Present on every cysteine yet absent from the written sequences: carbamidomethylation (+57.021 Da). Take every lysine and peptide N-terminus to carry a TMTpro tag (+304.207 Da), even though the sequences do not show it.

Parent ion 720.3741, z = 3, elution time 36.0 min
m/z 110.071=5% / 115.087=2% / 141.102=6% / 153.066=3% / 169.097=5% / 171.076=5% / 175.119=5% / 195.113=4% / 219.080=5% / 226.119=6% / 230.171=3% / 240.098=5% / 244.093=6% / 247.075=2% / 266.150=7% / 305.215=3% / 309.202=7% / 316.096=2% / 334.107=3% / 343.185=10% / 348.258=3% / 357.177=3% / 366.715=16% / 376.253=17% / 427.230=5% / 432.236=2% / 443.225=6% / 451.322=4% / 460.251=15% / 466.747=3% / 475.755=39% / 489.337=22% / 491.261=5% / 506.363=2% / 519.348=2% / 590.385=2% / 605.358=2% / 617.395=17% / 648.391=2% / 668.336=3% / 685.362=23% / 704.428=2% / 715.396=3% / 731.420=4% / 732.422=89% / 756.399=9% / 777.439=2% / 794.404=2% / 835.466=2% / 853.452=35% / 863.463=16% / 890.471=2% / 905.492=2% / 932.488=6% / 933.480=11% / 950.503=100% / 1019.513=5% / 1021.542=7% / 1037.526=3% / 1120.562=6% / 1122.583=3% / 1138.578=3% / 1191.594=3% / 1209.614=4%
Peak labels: 141.102 internal AP-CO | 169.097 internal AP | 175.119 y1 | 195.113 internal PP | 219.080 internal MS | 226.119 internal PQ | 244.093 internal QD | 247.075 internal DM | 266.150 internal APP | 305.215 tag ion | 316.096 internal DMS-H2O | 334.107 internal DMS | 343.185 y6++ | 348.258 a1 | 357.177 internal LQD | 376.253 b1 | 427.230 y8++ | 443.225 y4-NH3 | 460.251 y4 | 466.747 y9-H2O++ | 475.755 y9++ | 489.337 b2 | 491.261 internal PPAPQ | 617.395 b3 | 668.336 y6-NH3 | 685.362 y6 | 704.428 a4 | 715.396 b4-NH3 | 732.422 b4 | 756.399 y7 | 835.466 a5 | 853.452 y8 | 863.463 b5 | 932.488 b6-H2O | 950.503 b6 | 1019.513 b7-H2O | 1021.542 y10 | 1037.526 b7 | 1120.562 b8-H2O | 1122.583 y11 | 1138.578 b8 | 1191.594 b9-H2O | 1209.614 b9
Potential peptides: {"ALQDMSSTAPPAPQPSTR": "99%"}
Error: -0.4 ppm
Bonds covered: 14 of 17
Protein match: Phosphatidylinositol 3,4,5-trisphosphate 5-phosphatase 2 (INPPL1, O15357)
Location: 285-302
Order not fixed by the main ion series: P13-Q14, P15-T17

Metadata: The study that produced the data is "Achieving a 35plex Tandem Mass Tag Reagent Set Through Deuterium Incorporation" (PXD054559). The specimen is from Homo sapiens. The sample: material: cells. Digestion enzyme: trypsin. Fragmentation method: HCD.